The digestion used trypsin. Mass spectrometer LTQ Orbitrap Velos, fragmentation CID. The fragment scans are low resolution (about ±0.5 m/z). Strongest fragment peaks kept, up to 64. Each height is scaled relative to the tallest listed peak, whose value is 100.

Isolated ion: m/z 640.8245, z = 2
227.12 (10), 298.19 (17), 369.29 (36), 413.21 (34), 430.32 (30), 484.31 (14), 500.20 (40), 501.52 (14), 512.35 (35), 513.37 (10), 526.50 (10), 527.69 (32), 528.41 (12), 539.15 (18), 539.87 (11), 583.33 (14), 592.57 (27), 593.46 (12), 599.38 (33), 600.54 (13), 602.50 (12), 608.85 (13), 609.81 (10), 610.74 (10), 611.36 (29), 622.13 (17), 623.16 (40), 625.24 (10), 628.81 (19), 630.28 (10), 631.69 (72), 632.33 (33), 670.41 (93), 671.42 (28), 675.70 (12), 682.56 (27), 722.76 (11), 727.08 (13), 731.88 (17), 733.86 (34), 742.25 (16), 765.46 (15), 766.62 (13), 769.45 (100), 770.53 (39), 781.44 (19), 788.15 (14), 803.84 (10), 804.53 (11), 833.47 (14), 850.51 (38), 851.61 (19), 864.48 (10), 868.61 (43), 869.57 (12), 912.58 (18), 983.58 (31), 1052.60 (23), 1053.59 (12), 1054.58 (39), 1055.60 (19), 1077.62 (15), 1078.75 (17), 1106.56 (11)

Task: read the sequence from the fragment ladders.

The neutral mass is 1279.634 Da for the 2+ precursor at m/z 640.8245.

From a start of water plus a proton (19.018), the y ions read from the C-terminal end:
y? 369.29: +350.27 = residues not identified by this step
y? 500.20: +130.91 = M
y? 599.38: +99.18 = V
y? 670.41: +71.03 = A
y? 769.45: +99.04 = V
y? 868.61: +99.16 = V
y? 983.58: +114.97 = D
y? 1054.58: +71.00 = A
Remaining mass between the last y ion and MH+: 226.06 = a gap, perhaps E + P, or L/I + L/I

b ions, from the N-terminus, starting at a proton (1.007):
b2 227.12: +226.11 = a gap, perhaps E + P, or L/I + L/I
b3 298.19: +71.07 = A
b4 413.21: +115.02 = D
b5 512.35: +99.14 = V
b6 611.36: +99.01 = V
b8 781.44: +170.08 = a gap, perhaps A + V, or G + L/I
b9 912.58: +131.14 = M
b11 1106.56: +193.98 = a gap, perhaps G + H, or P + P
Going from the last b ion to the whole peptide (MH+ minus water): 156.07 = R

Sequence with mass gaps: [226.11 Da]ADVVAVM[193.98 Da]R.

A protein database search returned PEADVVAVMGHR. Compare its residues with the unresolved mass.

226.11 = PE (calculated 226.095)
193.98 = GH (calculated 194.080)
The whole peptide comes to 1279.634 Da, against 1279.634 measured.

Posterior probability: 99%
Fragment annotation: 369.29 = y3 | 500.20 = y4 | 599.38 = y5 | 670.41 = y6 | 769.45 = y7 | 868.61 = y8 | 983.58 = y9 | 1054.58 = y10 | 527.69 = y10^2 | 592.57 = y11^2 | 227.12 = b2 | 298.19 = b3 | 413.21 = b4 | 512.35 = b5 | 611.36 = b6 | 781.44 = b8 | 912.58 = b9 | 1106.56 = b11 | 484.31 = a5 | 583.33 = a6 or y11-H2O^2 | 631.69 = precursor-H2O^2 | 513.37 = b5 M+1 | 600.54 = y5 M+1 | 671.42 = y6 M+1 | 770.53 = y7 M+1 | 869.57 = y8 M+1 | 1055.60 = y10 M+1